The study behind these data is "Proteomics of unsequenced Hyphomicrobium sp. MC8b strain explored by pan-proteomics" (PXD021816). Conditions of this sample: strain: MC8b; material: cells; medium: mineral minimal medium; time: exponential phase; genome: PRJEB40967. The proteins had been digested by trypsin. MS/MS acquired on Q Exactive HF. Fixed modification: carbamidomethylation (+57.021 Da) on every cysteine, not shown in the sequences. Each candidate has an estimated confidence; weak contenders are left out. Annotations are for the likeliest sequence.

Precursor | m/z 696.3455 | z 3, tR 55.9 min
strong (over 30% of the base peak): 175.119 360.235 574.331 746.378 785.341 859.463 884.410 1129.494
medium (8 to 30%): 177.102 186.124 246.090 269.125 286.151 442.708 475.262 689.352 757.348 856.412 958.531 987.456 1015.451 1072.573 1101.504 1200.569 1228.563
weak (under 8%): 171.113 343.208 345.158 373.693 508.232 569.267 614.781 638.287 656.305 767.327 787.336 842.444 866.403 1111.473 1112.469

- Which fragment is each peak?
  y1+ (175.119), y3+ (360.235), y4+ (475.262), y5+ (574.331), y6+ (689.352), y7+ (746.378), y7++ (373.693), y8+ (859.463), y9+ (958.531), y10+ (1072.573), b2+ (286.151), b5+ (569.267), b6+ (656.305), b7+ (785.341), b8+ (884.410), b8++ (442.708), b9+ (1015.451), b9++ (508.232), b10+ (1129.494), b11+ (1228.563), b11++ (614.781), b14++ (757.348), y3-NH3+ (343.208), y8-NH3+ (842.444), b2-NH3+ (269.125), b6-H2O+ (638.287), b7-H2O+ (767.327), b8-H2O+ (866.403), b10-NH3+ (1112.469), a8+ (856.412), a9+ (987.456), a10+ (1101.504), a11+ (1200.569), internal IG (171.113), internal GK (186.124), internal MN (246.090), internal VMN (345.158)

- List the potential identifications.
  ERPGESEVMNVIGDVDGKR
How sure: 0.99

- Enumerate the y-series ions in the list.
  y1, y3, y4, y5, y6, y7, y8, y9 and y10.